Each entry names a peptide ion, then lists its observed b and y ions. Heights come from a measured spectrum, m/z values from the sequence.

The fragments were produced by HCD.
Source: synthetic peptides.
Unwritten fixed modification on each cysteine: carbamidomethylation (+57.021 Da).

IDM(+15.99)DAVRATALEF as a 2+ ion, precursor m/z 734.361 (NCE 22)
1354.631/23 (y12)
1302.636/109 (b12)
1239.604/26 (y11)
1173.593/512 (b11)
1092.568/51 (y10)
1060.509/373 (b10)
989.472/182 (b9)
977.541/32 (y9)
906.504/72 (y8)
888.424/70 (b8)
817.387/60 (b7)
807.436/142 (y7)
677.819/14 (y12++)
661.286/80 (b6)
651.822/999 (b12++)
651.335/29 (y6)
620.306/75 (y11++)
587.300/432 (b11++)
580.298/40 (y5)
562.218/70 (b5)
530.758/441 (b10++)
495.240/66 (b9++)
491.181/49 (b4)
479.250/90 (y4)
444.716/9 (b8++)
408.213/153 (y3)
376.154/61 (b3)
295.129/394 (y2)
229.118/49 (b2)
166.086/177 (y1)

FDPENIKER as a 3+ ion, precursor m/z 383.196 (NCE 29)
788.426/444 (y6)
659.383/647 (y5)
545.341/195 (y4)
500.757/55 (y8++)
443.243/999 (y7++)
432.257/282 (y3)
394.717/156 (y6++)
330.195/68 (y5++)
304.162/132 (y2)
263.103/161 (b2)
175.119/260 (y1)

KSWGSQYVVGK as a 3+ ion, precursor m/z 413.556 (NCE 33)
837.389/50 (b7)
693.393/19 (y6)
674.326/115 (b6)
565.334/217 (y5)
546.267/135 (b5)
459.235/109 (b4)
402.271/345 (y4)
402.214/50 (b3)
303.203/807 (y3)
283.171/13 (y5++)
216.134/40 (b2)
204.134/999 (y2)
147.113/442 (y1)

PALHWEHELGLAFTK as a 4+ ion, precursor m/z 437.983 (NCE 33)
1170.569/57 (b10)
1000.464/39 (b8)
871.421/99 (b7)
749.456/88 (y7)
734.373/242 (y12++)
734.362/242 (b6)
677.849/36 (b12++)
642.330/118 (b11++)
636.372/438 (y6)
605.319/57 (b5)
585.788/788 (b10++)
579.350/117 (y5)
557.277/137 (b9++)
508.282/85 (y9++)
500.735/999 (b8++)
489.917/32 (y12+++)
466.266/691 (y4)
436.214/975 (b7++)
419.240/157 (b4)
395.229/468 (y3)
390.861/69 (b10+++)
371.854/32 (b9+++)
367.685/29 (b6++)
334.159/156 (b8+++)
291.145/55 (b7+++)
282.181/92 (b3)
248.160/699 (y2)
233.637/45 (y4++)
210.124/36 (b4++)
169.097/269 (b2)
147.113/417 (y1)

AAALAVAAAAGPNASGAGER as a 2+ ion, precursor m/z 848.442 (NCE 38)
1369.682/157 (y16)
1298.645/276 (y15)
1199.576/668 (y14)
1128.539/519 (y13)
1057.502/571 (y12)
986.465/612 (y11)
915.428/999 (y10)
858.406/512 (y9)
761.354/42 (y8)
647.311/89 (y7)
639.382/108 (b8)
576.274/102 (y6)
568.345/169 (b7)
497.308/270 (b6)
489.242/116 (y5)
432.220/53 (y4)
398.240/484 (b5)
361.183/69 (y3)
327.203/661 (b4)
304.162/28 (y2)
214.119/819 (b3)
175.119/409 (y1)
143.081/288 (b2)

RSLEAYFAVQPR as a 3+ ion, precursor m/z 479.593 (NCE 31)
1037.542/12 (b9)
951.505/10 (y8)
938.473/134 (b8)
880.468/33 (y7)
867.436/231 (b7)
720.367/967 (b6)
717.404/572 (y6)
570.336/999 (y5)
557.304/868 (b5)
499.299/702 (y4)
486.267/259 (b4)
434.222/18 (b7++)
400.230/308 (y3)
360.687/10 (b6++)
359.206/39 (y6++)
357.224/36 (b3)
279.156/14 (b5++)
272.172/260 (y2)
250.153/41 (y4++)
244.140/11 (b2)
243.637/12 (b4++)
200.619/7 (y3++)
175.119/72 (y1)

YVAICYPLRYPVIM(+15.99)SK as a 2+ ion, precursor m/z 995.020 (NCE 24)
1755.896/282 (b14)
1726.902/143 (y14)
1608.861/598 (b13)
1542.781/378 (y12)
1495.777/379 (b12)
1382.750/285 (y11)
1299.655/272 (b10)
1219.687/999 (y10)
1136.592/425 (b9)
921.968/319 (b15++)
878.452/314 (b14++)
863.955/742 (y14++)
853.449/314 (y7)
828.436/405 (y13++)
771.894/217 (y12++)
770.354/201 (b6)
748.392/170 (b12++)
690.385/348 (y6)
607.291/169 (b5)
494.264/290 (y4)
447.260/191 (b4)
381.180/638 (y3)
334.176/591 (b3)
263.139/305 (b2)
234.145/402 (y2)
147.113/174 (y1)